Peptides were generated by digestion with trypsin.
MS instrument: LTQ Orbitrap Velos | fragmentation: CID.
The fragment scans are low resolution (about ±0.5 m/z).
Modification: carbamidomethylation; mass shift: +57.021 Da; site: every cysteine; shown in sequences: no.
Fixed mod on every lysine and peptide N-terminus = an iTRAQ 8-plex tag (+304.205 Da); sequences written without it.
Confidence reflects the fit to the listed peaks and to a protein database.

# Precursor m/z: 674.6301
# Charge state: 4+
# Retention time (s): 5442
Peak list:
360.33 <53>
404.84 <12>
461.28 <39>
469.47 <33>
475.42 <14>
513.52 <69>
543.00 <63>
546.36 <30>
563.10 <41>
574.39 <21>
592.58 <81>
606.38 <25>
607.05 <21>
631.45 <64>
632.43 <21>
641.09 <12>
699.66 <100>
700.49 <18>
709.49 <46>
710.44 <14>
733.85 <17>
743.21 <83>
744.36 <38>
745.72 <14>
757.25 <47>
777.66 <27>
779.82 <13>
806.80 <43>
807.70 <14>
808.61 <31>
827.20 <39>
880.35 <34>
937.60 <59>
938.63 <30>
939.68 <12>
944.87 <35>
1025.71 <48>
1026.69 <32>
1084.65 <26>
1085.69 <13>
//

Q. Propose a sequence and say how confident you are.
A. GIAYVEFVDVSSVPLAIGLTGQR
Certainty: 0.99
Not ruled out: none in contention

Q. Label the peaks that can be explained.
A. y3 (360.33), b5 2+ (404.84), y4 (461.28), b2 (475.42), y10 2+ (513.52), b3 (546.36), y11 2+ (563.10), y5 (574.39), y12 2+ (606.38), y6 (631.45), y6 13C (632.43), y14 2+ (699.66), b4 (709.49), b4 13C (710.44), b11 2+ (743.21), y15 2+ (757.25), b12-H2O 2+ (777.66), y16 2+ (806.80), b5 (808.61), b13-H2O 2+ (827.20), y17 2+ (880.35), b6 (937.60), b6 13C (938.63), y18 2+ (944.87), y10 (1025.71), y10 13C (1026.69), b7 (1084.65), b7 13C (1085.69)